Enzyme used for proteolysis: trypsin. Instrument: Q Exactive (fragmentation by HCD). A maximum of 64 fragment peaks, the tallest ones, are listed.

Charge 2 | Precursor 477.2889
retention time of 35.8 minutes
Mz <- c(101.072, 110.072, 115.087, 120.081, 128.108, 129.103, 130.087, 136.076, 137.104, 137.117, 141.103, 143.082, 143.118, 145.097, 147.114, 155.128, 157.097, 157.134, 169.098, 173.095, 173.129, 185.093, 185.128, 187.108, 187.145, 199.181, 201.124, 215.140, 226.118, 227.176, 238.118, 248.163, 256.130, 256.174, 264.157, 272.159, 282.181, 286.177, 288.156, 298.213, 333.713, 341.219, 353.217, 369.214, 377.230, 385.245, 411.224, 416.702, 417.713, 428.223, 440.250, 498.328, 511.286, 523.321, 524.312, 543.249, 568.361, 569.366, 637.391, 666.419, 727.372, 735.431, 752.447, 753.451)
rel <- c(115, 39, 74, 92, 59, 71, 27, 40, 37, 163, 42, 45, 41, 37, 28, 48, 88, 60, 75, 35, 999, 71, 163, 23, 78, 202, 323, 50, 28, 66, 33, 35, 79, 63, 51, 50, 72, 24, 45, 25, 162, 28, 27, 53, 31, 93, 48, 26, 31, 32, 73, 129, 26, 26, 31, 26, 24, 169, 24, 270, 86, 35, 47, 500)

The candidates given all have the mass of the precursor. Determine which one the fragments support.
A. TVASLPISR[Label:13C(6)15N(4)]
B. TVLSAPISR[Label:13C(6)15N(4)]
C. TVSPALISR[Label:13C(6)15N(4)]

C = TVSPALISR[Label:13C(6)15N(4)]. The b and y ion matches total 6 for A, 6 for B and 11 for C.

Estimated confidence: 99%
Assignments: int. PA-CO = 141.103, int. SP-CO = 157.097, int. PA = 169.098, a2 = 173.129, int. SP = 185.093, y1 = 185.128, int. VS = 187.108, int. LI-CO = 199.181, b2 = 201.124, int. LI = 227.176, int. SPA-H2O = 238.118, int. SPA = 256.130, y2 = 272.159, int. PAL = 282.181, b3 = 288.156, int. ALI = 298.213, y6 2+ = 333.713, int. SPAL = 369.214, y7 2+ = 377.230, y3 = 385.245, y4 = 498.328, y5 = 569.366, y6 = 666.419, y7 = 753.451